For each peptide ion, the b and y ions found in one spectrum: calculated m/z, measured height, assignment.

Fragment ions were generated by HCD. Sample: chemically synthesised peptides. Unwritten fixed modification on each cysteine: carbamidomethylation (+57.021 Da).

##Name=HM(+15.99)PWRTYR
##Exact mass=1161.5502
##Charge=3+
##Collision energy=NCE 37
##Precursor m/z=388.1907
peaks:
439.735 100 "y6^2", 175.119 47 "y1", 439.230 40 "y3", 338.182 18 "y2", 391.209 9 "y5^2", 285.102 7 "b2",
298.169 6 "y4^2", 595.331 2 "y4", 781.410 2 "y5"

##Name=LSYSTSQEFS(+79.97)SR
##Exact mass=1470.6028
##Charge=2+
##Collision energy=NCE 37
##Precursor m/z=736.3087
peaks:
262.151 100 "y2", 175.119 85 "y1", 201.123 83 "b2", 920.351 25 "y7", 429.149 18 "y3", 1021.399 18 "y8"

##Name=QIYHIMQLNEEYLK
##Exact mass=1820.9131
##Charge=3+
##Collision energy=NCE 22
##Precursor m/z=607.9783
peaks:
795.388 100 "y6", 790.893 53 "y12^2", 908.472 53 "y7", 681.345 41 "y5", 457.731 29 "b7^2", 786.397 24 "b6",
1036.531 24 "y8", 147.113 18 "y1", 454.740 18 "y7^2", 552.303 18 "y4", 914.455 18 "b7", 242.150 12 "b2",
398.198 12 "y6^2", 518.769 12 "y8^2", 584.289 12 "y9^2", 655.356 12 "b5", 847.435 12 "y13^2", 260.197 6 "y2",
328.182 6 "b5^2", 393.702 6 "b6^2", 423.260 6 "y3", 514.273 6 "b8^2", 542.272 6 "b4", 571.295 6 "b9^2",
1167.571 6 "y9"

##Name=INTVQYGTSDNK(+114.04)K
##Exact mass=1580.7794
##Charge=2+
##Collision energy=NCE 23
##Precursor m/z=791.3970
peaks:
1154.544 100 "y9", 1026.485 99 "y8", 863.422 92 "y7", 677.833 48 "y11^2", 329.182 44 "b3", 734.855 35 "y12^2",
1253.612 25 "y10", 705.353 24 "y5", 556.309 23 "b5", 428.250 21 "b4", 719.372 20 "b6", 806.400 20 "y6",
1354.660 17 "y11", 503.294 14 "y3", 1079.500 14 "b10", 228.134 13 "b2", 877.441 13 "b8", 627.310 12 "y10^2"

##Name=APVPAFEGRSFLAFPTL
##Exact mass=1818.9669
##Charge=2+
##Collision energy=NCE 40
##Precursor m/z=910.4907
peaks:
169.097 100 "b2", 330.202 46 "y3", 1552.816 40 "y14", 233.150 33 "y2", 268.166 11 "b3", 1343.711 8 "b13",
1108.615 7 "y10", 477.271 6 "y4", 1384.726 6 "y12", 1272.674 5 "b12", 1455.763 5 "y13", 1490.779 5 "b14",
1237.658 4 "y11", 1651.884 4 "y15", 365.218 3 "b4", 925.489 3 "b9", 132.102 2 "y1", 436.255 2 "b5",
1159.589 2 "b11", 1051.594 1 "y9"

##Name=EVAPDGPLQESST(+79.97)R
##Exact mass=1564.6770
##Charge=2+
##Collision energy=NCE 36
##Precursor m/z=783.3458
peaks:
229.118 100 "b2", 1054.456 69 "y9", 175.119 45 "y1", 530.197 28 "y4", 997.435 26 "y8", 1266.536 21 "y11",
633.772 19 "y11^2", 300.155 8 "b3"

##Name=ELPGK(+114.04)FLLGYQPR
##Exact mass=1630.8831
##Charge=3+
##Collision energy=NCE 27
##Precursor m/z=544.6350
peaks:
695.385 100 "y11^2", 620.315 69 "y5", 733.399 33 "y6", 563.294 12 "y4", 243.134 11 "b2", 400.230 9 "y3",
272.172 8 "y2", 367.203 6 "y6^2", 846.483 5 "y7", 993.552 5 "y8", 282.150 2 "y4^2", 310.661 2 "y5^2",
618.348 2 "y9^2", 646.859 2 "y10^2", 899.499 2 "b7", 639.346 1 "b5", 786.414 1 "b6"

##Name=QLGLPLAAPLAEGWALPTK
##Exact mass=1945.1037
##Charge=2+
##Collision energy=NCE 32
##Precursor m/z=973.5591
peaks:
1534.863 100 "y15", 299.171 89 "b3", 1182.652 82 "y11", 242.150 66 "b2", 345.213 42 "y3", 1253.689 31 "y12",
1324.726 29 "y13", 412.255 24 "b4", 772.435 19 "y7", 147.113 11 "y1", 458.297 11 "y4", 529.334 11 "y5",
767.935 10 "y15^2", 901.478 9 "y8", 972.515 9 "y9", 1704.968 8 "y17", 509.308 6 "b5", 715.414 6 "y6",
1437.810 6 "y14", 764.466 5 "b8", 1085.599 5 "y10", 248.160 4 "y2", 693.429 4 "b7"

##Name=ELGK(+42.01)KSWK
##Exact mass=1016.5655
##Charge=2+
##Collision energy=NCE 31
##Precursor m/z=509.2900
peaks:
775.446 100 "y6", 388.227 50 "y6^2", 444.769 45 "y7^2", 147.113 38 "y1", 420.224 37 "y3", 548.319 37 "y4",
333.192 15 "y2", 243.134 12 "b2", 718.425 9 "y5", 359.716 7 "y5^2", 871.467 7 "b7", 888.530 5 "y7",
470.261 4 "b4", 685.388 3 "b6", 598.356 1 "b5"